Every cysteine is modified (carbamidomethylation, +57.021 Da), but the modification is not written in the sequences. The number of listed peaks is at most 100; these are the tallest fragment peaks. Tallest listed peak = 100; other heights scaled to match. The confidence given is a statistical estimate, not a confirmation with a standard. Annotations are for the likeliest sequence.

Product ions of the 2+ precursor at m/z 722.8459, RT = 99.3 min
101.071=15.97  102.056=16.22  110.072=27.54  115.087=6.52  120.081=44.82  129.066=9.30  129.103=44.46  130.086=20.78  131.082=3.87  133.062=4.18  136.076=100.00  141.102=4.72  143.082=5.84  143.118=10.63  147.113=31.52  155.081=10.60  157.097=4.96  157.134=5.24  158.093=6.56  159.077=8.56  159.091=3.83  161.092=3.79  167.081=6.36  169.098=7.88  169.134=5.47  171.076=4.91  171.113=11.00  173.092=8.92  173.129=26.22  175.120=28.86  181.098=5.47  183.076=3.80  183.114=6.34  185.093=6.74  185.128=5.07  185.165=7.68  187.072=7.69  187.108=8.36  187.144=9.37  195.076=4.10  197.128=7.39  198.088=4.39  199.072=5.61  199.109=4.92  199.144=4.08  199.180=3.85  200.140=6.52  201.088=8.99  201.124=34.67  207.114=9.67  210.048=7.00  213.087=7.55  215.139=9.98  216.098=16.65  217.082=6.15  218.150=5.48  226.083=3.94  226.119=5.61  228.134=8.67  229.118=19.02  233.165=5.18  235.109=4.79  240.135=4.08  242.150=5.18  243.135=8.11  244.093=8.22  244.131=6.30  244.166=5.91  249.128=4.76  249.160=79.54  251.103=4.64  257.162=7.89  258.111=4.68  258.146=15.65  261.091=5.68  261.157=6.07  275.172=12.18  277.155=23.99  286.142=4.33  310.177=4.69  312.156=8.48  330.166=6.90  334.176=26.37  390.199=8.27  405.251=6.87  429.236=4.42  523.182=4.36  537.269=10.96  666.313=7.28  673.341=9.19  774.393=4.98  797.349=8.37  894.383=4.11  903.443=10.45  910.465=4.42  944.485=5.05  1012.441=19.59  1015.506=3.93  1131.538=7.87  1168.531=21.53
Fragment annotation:
- y1 +K, 147.113
- y2 +Q, 275.172
- y3 +D, 390.199
- y4 +F, 537.269
- y5 +E, 666.313
- y6 +M, 797.349
- y8 +SQ, 1012.441
- y10 +GV, 1168.531
- b2 +YI, 277.155
- b3 +G, 334.176
- y1-H2O, 129.103
- y1-NH3, 130.086
- y2-H2O, 257.162
- y2-NH3, 258.146
- a2, 249.160
- GVS-H2O internal, 226.119
- GVS internal, 244.131
- imm Q, 101.071
- imm E, 102.056
- imm F, 120.081
- imm Y, 136.076
First choice: YIGVSQMEFDQK (confident, 99%)
Mods: none | Mass error: +4.7 ppm | Intensity explained: 46% | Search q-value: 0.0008

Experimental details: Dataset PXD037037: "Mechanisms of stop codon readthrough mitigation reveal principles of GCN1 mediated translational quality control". Species in the dataset: Caenorhabditis elegans and Homo sapiens. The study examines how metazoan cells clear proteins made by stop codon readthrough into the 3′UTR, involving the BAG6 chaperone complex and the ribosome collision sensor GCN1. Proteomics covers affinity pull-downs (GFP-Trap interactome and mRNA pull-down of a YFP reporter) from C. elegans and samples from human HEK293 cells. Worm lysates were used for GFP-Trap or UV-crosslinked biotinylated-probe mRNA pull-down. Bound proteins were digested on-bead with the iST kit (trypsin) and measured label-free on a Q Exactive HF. The proteins had been digested by trypsin. Note that the data were acquired on Q Exactive HF with HCD fragmentation.